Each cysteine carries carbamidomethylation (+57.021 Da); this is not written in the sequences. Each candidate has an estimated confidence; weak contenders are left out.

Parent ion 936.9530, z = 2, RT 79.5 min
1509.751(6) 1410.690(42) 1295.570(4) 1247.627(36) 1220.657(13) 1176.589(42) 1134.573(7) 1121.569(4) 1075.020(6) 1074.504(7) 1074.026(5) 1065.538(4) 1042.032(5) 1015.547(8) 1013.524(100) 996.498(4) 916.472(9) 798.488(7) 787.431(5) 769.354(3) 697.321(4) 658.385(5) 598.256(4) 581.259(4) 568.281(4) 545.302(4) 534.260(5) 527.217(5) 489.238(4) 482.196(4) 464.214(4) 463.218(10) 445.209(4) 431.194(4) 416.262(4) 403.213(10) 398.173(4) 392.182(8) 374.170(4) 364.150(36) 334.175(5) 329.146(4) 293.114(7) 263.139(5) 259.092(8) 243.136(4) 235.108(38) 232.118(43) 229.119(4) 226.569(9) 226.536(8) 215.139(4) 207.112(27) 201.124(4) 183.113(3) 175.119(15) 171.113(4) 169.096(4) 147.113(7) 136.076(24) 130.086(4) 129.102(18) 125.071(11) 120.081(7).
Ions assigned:
mz,ion
175.119,y(1) +R
416.262,y(3) +QL
545.302,y(4) +E
658.385,y(5) +I
787.431,y(6) +E
916.472,y(7) +E
1013.524,y(8) +P
1176.589,y(9) +Y
1247.627,y(10) +A
1410.690,y(11) +Y
1509.751,y(12) +V
235.108,b(2) +AY
364.150,b(3) +E
463.218,b(4) +V
697.321,b(6) +YA
996.498,y(8)-NH3
445.209,b(4)-H2O
207.112,a(2)
201.124,int. EV-CO
215.139,int. EI-CO
229.119,int. EV
243.136,int. EI
259.092,int. EE
263.139,int. VY
293.114,int. YE
334.175,int. VYA
374.170,int. YEV-H2O
392.182,int. YEV
398.173,int. YAY
136.076,Y immonium
Proposed sequence: AYEVYAYPEEIEQLR
Conf.: 99%
Modifications: none | Chemical formula: C86H125N19O28 | Matched intensity: 66% | Backbone bonds with an ion: 12 of 14 | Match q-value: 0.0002 | Source protein: Glutamate--tRNA ligase (gltX, H9UAR2) | Organism: Fervidobacterium pennivorans | Residues whose order the peaks leave open: A1-Y2, Q13-L14

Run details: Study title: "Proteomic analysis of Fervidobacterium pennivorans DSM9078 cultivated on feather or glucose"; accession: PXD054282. organism=Fervidobacterium pennivorans DSM 9078. Recorded for this sample: strain: DSM 9078; genome: CP003260. Protease used: trypsin. Tandem mass spectra were obtained on Orbitrap Exploris 480.